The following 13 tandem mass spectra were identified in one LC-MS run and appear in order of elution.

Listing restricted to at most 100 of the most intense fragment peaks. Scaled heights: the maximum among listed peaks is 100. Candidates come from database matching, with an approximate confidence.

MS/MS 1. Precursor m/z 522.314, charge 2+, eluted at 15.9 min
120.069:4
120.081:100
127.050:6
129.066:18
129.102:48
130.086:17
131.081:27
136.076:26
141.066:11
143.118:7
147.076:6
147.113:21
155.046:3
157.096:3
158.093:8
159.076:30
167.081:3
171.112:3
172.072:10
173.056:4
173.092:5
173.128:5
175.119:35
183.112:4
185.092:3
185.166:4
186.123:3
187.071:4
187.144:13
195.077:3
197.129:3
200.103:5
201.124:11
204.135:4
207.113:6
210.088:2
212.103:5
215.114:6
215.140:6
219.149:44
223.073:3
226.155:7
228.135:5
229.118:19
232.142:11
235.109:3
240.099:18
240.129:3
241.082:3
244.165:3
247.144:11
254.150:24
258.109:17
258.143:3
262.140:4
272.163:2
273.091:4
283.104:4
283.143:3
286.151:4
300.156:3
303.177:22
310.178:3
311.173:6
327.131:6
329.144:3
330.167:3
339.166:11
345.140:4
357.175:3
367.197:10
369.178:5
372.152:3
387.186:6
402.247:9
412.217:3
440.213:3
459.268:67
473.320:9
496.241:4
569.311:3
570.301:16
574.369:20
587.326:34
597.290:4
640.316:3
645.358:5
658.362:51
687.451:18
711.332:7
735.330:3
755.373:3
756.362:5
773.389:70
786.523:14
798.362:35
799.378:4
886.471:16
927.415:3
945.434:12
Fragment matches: y1 175.119, y4 473.320, y5 574.369, y6 687.451, y7 786.523, b2 258.109, b3 357.175, y1-NH3 158.093, b2-H2O 240.099, b2-NH3 241.082, b3-H2O 339.166
Best hit: EQVITGIKR
Match confidence: strong
Competing matches: none close
Elemental formula: C45H82N14O14
Cleavages seen: 5 of 8
Neutral mass: 1042.613 Da
Likely interfering peptide: VFSNTEGYK/2 at m/z 522.75, with y1 147.113, b2 247.144, y2 310.178, y3 367.197, y4 496.241, y5 597.290, y6 711.332, b7 735.330, y7 798.362, y8 945.434

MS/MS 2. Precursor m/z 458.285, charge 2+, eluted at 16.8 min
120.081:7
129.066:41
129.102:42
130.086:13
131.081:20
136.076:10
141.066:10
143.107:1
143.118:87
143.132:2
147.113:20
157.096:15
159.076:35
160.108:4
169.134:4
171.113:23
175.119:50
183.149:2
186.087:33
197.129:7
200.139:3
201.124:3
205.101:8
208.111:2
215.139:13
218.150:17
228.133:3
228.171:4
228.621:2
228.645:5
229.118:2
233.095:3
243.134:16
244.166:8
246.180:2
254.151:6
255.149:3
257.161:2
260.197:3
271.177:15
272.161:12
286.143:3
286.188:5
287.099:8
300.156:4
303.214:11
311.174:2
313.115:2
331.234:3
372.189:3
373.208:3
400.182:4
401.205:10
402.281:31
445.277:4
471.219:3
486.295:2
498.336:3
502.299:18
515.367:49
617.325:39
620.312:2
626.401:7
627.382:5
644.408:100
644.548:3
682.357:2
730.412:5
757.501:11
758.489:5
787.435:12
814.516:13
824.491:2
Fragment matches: y1 175.119, y2 303.214, y3 402.281, y4 515.367, y5 644.408, y7 814.516, b2 159.076, b3 272.161, b4 401.205, y2-NH3 286.188, y4-NH3 498.336, y5-H2O 626.401, y5-NH3 627.382, b2-H2O 141.066, b3-H2O 254.151, a2 131.081, a3 244.166, a4 373.208, int GI-CO 143.118, int GI 171.113, int IE-CO 215.139, int VK 228.171, int IE 243.134, int GIE 300.156
Best hit: TGIEIVKR
Match confidence: very strong
Competing matches: none close
Elemental formula: C40H74N12O12
Cleavages seen: 7 of 7
Neutral mass: 914.555 Da

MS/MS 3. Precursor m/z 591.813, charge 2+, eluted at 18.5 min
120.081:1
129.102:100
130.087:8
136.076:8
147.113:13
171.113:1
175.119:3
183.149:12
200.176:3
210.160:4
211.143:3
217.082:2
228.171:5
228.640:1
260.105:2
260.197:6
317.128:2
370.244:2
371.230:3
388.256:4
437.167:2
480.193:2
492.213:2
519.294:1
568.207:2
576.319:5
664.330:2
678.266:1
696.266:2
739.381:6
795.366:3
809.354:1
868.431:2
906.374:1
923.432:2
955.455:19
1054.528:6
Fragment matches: y1 147.113, y2 260.197, y3 388.256, y4 519.294, y5 576.319, y6 739.381, y7 868.431, y8 955.455, y9 1054.528, b2 228.171, b6 664.330, b7 795.366, b8 923.432, y1-H2O 129.102, y1-NH3 130.087, y3-H2O 370.244, y3-NH3 371.230, b2-H2O 210.160, b2-NH3 211.143, a2 200.176, int SE 217.082, int MQ 260.105, int GMQ 317.128, int SEYG 437.167, int YGMQ 480.193, immonium Y 136.076
Best hit: KVSEYGMQLK
Match confidence: very strong
Competing matches: none close
Elemental formula: C52H87N13O16S
Cleavages seen: 9 of 9
Neutral mass: 1181.611 Da

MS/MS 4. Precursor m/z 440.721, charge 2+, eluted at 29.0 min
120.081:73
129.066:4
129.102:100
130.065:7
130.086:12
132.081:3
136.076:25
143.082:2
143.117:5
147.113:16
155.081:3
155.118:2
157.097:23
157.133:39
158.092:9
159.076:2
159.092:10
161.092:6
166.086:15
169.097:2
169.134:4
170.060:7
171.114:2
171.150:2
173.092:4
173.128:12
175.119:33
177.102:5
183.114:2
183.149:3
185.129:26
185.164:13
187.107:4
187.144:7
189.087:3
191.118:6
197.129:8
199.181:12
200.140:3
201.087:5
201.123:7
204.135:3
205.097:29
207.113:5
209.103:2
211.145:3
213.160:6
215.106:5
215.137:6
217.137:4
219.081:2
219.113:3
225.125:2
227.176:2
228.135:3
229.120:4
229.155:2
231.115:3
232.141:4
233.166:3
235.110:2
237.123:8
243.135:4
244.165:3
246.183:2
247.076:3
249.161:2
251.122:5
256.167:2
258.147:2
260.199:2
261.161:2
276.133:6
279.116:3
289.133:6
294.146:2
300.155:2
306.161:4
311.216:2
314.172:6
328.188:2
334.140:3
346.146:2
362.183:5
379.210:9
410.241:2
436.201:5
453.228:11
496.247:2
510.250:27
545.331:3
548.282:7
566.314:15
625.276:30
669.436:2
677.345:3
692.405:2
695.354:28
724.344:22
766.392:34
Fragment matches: y1 175.119, y2 232.141, y3 379.210, y4 510.250, y5 625.276, y6 724.344, b2 157.097, b3 256.167, y1-NH3 158.092, y3-NH3 362.183, a2 129.102, int VDM 346.146, immonium F 120.081
Best hit: GVVDMFGR
Match confidence: strong
Competing matches: none close
Elemental formula: C38H61N11O11S
Cleavages seen: 6 of 7
Neutral mass: 879.427 Da
Likely interfering peptide: IAEIFMR/2 at m/z 440.24, with b2 185.129, y2 306.161, b3 314.172, y3 453.228, y4 566.314, y5 695.354, y6 766.392

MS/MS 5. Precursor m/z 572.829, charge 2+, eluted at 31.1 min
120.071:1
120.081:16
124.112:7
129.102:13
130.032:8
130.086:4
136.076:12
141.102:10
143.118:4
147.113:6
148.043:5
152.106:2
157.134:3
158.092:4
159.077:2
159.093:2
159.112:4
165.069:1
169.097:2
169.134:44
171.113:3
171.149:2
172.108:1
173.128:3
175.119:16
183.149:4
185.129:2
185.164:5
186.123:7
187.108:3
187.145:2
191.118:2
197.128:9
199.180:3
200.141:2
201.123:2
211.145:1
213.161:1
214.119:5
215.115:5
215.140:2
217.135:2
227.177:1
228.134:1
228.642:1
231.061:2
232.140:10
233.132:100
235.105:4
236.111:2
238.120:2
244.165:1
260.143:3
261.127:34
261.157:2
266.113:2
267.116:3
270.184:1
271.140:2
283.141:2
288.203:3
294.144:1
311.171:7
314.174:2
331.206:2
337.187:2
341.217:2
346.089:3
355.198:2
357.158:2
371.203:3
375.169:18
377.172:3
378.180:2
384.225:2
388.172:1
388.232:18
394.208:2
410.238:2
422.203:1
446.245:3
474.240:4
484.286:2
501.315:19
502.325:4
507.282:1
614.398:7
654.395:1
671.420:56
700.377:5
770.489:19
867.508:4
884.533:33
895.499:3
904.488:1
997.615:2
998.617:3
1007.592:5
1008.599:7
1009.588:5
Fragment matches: y1 175.119, y2 232.140, y3 331.206, y4 388.232, y5 501.315, y6 614.398, y7 671.420, y8 770.489, y9 884.533, y10 997.615, b2 261.127, b3 375.169, b4 474.240, y1-NH3 158.092, y2-NH3 215.115, y4-NH3 371.203, y5-NH3 484.286, y7-NH3 654.395, y9-NH3 867.508, b2-CH4SO 197.128, b3-CH4SO 311.171, b3-H2O 357.158, b4-CH4SO 410.238, b9-H2O 895.499, a2 233.132, a4 446.245, int GI-CO 143.118, int GI 171.113, int NV-CO 186.123, int II-CO 199.180, int IN-CO 200.141, int NV 214.119, int II 227.177, int IN 228.134, int NVG 271.140, int GIIG 341.217, int INVG 384.225, y10 M+1 998.617
Best hit: M(+15.99)INVGIIGVGR
Match confidence: very strong
Competing matches: none close
Elemental formula: C49H89N15O14S
Cleavages seen: 10 of 10
Neutral mass: 1143.643 Da

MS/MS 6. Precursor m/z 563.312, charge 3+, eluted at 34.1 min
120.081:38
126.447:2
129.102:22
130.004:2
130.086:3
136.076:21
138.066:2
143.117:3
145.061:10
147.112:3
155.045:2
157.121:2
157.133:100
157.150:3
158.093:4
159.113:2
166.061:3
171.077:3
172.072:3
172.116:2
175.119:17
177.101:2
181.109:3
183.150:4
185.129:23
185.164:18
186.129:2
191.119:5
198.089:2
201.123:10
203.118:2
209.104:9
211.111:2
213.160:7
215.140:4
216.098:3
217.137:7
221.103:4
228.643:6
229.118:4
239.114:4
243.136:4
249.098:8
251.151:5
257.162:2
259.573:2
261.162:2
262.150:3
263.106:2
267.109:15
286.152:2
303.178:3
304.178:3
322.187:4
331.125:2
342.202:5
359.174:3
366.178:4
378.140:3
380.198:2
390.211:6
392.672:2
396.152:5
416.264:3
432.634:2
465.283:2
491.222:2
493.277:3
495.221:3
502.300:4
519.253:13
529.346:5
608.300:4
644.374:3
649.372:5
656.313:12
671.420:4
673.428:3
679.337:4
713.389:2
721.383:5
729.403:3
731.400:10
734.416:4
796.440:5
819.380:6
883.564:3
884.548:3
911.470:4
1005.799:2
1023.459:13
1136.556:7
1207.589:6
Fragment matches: y1 175.119, y2 303.178, y3 416.264, y4 529.346, y5 644.374, y6 731.400, b2 213.160, b3 342.202, y1-NH3 158.093, y2-NH3 286.152, y6-H2O 713.389, a2 185.164
Best hit: IVELTSQSVSDIIQR
Match confidence: strong
Competing matches: none close
Elemental formula: C72H126N20O26
Cleavages seen: 8 of 14
Neutral mass: 1686.914 Da
Likely interfering peptide: AIVEHEILHALGFYHEQSR/4 at m/z 563.04, with b2 185.129, y2 262.150, y3 390.211, y4 519.253, y5 656.313, y6 819.380, y8 1023.459, y9 1136.556, y10 1207.589

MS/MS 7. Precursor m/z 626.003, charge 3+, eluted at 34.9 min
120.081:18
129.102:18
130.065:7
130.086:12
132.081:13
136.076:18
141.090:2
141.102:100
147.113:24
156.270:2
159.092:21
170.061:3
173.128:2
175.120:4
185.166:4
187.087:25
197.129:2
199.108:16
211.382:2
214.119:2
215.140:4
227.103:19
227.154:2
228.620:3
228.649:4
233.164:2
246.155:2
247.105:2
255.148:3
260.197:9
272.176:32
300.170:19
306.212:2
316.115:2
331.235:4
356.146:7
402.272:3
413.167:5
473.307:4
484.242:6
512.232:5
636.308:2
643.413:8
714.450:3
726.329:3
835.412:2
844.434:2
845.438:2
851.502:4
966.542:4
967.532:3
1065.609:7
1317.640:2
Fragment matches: y1 147.113, y2 260.197, y3 331.235, y4 402.272, y5 473.307, y7 643.413, y8 714.450, y9 851.502, y10 966.542, y11 1065.609, b2 300.170, y1-H2O 129.102, y1-NH3 130.086, a2 272.176, int AAA 214.119, int EEG 316.115, int PEE 356.146, int PEEG 413.167, int PEEGV 512.232, immonium W 159.092
Best hit: LWPEEGVVDHAGIAAALK
Match confidence: very strong
Competing matches: none close
Elemental formula: C86H134N22O25
Cleavages seen: 11 of 17
Neutral mass: 1874.987 Da

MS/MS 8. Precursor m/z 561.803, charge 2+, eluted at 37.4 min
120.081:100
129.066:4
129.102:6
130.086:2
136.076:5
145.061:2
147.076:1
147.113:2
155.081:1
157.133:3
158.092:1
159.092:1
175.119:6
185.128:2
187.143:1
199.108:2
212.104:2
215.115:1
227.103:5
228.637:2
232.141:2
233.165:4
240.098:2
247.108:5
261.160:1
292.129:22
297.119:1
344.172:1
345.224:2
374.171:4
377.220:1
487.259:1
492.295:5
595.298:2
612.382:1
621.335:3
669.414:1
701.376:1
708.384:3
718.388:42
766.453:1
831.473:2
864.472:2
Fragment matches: y1 175.119, y2 232.141, y3 345.224, y4 492.295, y5 621.335, y6 718.388, y7 831.473, b2 145.061, b3 292.129, y1-NH3 158.092, y2-NH3 215.115, int PE-CO 199.108, int PE 227.103, int FI-CO 233.165, int FI 261.160, int PEF 374.171, immonium F 120.081
Best hit: SGFIPEFIGR
Match confidence: strong
Competing matches: none close
Elemental formula: C53H79N13O14
Cleavages seen: 8 of 9
Neutral mass: 1121.591 Da

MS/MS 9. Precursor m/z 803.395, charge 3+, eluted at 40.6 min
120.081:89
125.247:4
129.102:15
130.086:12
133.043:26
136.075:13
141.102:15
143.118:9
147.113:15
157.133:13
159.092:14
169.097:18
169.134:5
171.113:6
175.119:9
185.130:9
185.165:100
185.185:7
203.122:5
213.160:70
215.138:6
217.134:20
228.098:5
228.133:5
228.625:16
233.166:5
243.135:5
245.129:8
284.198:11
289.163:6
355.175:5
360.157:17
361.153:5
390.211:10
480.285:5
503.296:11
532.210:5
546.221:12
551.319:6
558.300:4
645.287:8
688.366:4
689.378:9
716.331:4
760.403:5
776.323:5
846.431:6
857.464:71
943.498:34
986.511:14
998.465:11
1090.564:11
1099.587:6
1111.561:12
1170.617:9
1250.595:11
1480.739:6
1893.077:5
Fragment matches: y1 147.113, y4 480.285, y5 551.319, y6 688.366, y8 846.431, y9 943.498, y10 1090.564, y11 1250.595, b2 213.160, b3 284.198, y1-H2O 129.102, y1-NH3 130.086, a2 185.165, int AP-CO 141.102, int GL-CO 143.118, int IA-CO 157.133, int AP 169.097, int GL 171.113, int IA 185.130, int PF-CO 217.134, int PF 245.129, int PFD 360.157, int PFDGE 546.221, int PFDGEV 645.287, immonium F 120.081, immonium C(cam) 133.043, immonium Y 136.075
Best hit: VIAPFDGEVMVC(+57.02)FPTGHAYGLK
Match confidence: strong
Competing matches: none close
Elemental formula: C111H166N26O30S2
Cleavages seen: 10 of 21
Neutral mass: 2407.163 Da

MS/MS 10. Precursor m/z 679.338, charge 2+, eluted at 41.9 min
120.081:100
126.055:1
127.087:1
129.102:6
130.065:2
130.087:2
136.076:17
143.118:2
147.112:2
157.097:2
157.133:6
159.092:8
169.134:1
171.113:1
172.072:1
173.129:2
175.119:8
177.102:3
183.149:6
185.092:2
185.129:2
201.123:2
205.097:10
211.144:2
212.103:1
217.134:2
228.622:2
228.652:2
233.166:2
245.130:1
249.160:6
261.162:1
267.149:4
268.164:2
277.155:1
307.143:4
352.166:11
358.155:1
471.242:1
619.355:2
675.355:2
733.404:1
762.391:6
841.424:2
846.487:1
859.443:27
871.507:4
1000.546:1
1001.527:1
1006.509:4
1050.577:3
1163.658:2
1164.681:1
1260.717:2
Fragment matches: y1 175.119, y6 675.355, y7 762.391, y8 859.443, y9 1006.509, b2 205.097, b3 352.166, y8-H2O 841.424, a2 177.102, int PS-CO 157.097, int PS 185.092, int FP-CO 217.134, int FP 245.130, immonium F 120.081, immonium W 159.092
Best hit: FGFFPSVSAGWR
Match confidence: strong
Competing matches: none close
Elemental formula: C67H88N16O15
Cleavages seen: 6 of 11
Neutral mass: 1356.661 Da

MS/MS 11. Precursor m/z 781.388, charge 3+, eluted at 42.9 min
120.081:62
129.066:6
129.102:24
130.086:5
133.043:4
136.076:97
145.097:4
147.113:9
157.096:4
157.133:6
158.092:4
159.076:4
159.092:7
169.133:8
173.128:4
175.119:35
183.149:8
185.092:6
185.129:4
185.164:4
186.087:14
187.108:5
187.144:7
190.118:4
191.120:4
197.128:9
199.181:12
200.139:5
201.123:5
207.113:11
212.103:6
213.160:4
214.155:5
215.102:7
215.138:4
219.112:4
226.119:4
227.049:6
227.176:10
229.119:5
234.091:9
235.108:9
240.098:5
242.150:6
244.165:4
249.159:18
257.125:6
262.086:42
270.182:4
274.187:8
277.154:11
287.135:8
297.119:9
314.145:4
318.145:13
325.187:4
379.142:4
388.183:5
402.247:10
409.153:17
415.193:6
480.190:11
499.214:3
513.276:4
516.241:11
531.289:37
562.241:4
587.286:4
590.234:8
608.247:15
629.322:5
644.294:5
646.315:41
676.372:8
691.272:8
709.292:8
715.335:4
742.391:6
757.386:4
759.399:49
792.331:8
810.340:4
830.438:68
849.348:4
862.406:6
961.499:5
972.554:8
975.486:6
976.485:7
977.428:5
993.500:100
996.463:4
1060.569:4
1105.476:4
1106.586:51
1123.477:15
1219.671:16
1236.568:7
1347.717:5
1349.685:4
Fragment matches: y1 175.119, y2 274.187, y3 402.247, y4 531.289, y5 646.315, y6 759.399, y7 830.438, y8 993.500, y9 1106.586, y10 1219.671, y11 1347.717, b2 262.086, b3 409.153, b4 480.190, b6 608.247, b7 709.292, b8 810.340, b11 1123.477, b12 1236.568, y1-NH3 158.092, y4-H2O 513.276, y8-H2O 975.486, b6-H2O 590.234, b8-H2O 792.331, b9-H2O 849.348, b11-H2O 1105.476, a2 234.091, int AG 129.066, int AL-CO 157.133, int TG 159.076, int AL 185.129, int GQ 186.087, int LL-CO 199.181, int LD-CO 201.123, int YA-CO 207.113, int QL-CO 214.155, int FA 219.112, int LL 227.176, int LD 229.119, int YA 235.108, int QL 242.150, int LY-CO 249.159, int QQ 257.125, int LY 277.154, int TGQ 287.135, int GQQ 314.145, int C(+57.02)FA 379.142, int TTGQ 388.183, int TGQQ 415.193, immonium F 120.081, immonium C(cam) 133.043, immonium Y 136.076, y8-H2O M+1 976.485
Best hit: TC(+57.02)FAGATTGQQLLYALDEQVR
Match confidence: very strong
Competing matches: none close
Elemental formula: C101H160N28O34S
Cleavages seen: 17 of 20
Neutral mass: 2341.142 Da

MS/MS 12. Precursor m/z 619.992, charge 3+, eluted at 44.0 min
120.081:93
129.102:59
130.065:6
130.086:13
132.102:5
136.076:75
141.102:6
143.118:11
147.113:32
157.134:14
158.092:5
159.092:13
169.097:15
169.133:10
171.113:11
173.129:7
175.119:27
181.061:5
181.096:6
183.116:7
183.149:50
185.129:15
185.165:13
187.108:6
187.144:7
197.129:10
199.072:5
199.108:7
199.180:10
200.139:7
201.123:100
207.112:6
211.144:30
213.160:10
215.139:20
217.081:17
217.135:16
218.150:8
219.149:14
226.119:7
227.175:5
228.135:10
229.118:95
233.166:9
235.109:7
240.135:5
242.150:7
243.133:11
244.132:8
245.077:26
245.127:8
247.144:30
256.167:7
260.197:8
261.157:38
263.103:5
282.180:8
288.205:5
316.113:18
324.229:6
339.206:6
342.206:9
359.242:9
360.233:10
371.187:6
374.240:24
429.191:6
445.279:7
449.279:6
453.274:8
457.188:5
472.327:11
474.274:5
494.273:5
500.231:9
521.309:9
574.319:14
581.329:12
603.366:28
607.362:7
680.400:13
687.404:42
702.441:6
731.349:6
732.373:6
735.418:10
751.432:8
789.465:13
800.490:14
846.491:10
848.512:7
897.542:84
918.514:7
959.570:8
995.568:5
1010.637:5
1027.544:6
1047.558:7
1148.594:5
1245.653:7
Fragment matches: y1 175.119, y2 288.205, y3 359.242, y4 472.327, y5 603.366, y6 702.441, y7 789.465, y8 918.514, y9 1047.558, y10 1148.594, y11 1245.653, b2 245.077, b3 316.113, b4 429.191, b5 500.231, y1-NH3 158.092, a2 217.081
Best hit: DEALALPTEESVMIALR
Match confidence: strong
Competing matches: none close
Elemental formula: C80H136N20O28S
Cleavages seen: 15 of 16
Neutral mass: 1856.954 Da

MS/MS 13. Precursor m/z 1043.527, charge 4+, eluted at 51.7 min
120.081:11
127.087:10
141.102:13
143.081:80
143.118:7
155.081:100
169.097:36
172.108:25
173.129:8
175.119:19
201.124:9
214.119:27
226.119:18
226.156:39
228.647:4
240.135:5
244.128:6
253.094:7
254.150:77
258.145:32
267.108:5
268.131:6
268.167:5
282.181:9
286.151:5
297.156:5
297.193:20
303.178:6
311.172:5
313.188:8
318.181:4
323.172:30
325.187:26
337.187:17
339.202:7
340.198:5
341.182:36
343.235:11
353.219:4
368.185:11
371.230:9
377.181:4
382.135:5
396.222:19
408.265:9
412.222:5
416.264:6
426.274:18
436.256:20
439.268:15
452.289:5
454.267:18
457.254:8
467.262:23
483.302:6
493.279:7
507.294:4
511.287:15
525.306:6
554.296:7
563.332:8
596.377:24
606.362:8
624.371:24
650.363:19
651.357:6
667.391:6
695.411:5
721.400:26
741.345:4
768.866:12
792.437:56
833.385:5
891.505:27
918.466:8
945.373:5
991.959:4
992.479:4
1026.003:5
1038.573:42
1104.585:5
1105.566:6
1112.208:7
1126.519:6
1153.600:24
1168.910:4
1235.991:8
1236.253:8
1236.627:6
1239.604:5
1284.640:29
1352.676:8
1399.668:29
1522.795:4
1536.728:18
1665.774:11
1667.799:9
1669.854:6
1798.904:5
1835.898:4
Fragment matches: y1 175.119, y2 303.178, y3 416.264, y4 563.332, y5 650.363, y6 721.400, y7 792.437, y8 891.505, y9 1038.573, y10 1153.600, y11 1284.640, y12 1399.668, y13 1536.728, y13^2 768.866, y14 1665.774, y14^2 833.385, y29^2 1667.799, y29^3 1112.208, y31^3 1168.910, b2 143.081, b3 214.119, b4 311.172, b6 467.262, b7 554.296, y2-NH3 286.151, a6 439.268, int APG 226.119, int AAP 240.135, int GVS 244.128, int PGV 254.150, int SLG 258.145, int GLP 268.167, int LPA 282.181, int AAPG 297.156, int IFG 318.181, int APGV 325.187, int GLPA 339.202, int PGVS 341.182, int SLGL 371.230, int AASF 377.181, int EHD 382.135, int PGVSL 454.267, int PGVSLG 511.287, immonium F 120.081
Best hit: AAAPGVSLGLPAISEQDRNDIIFGIEHDMDFVAASFIQR
Match confidence: very strong
Competing matches: none close
Elemental formula: C185H288N50O58S
Cleavages seen: 21 of 38
Neutral mass: 4170.079 Da

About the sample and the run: The digesting enzyme was trypsin. Instrument: Q Exactive HF, HCD.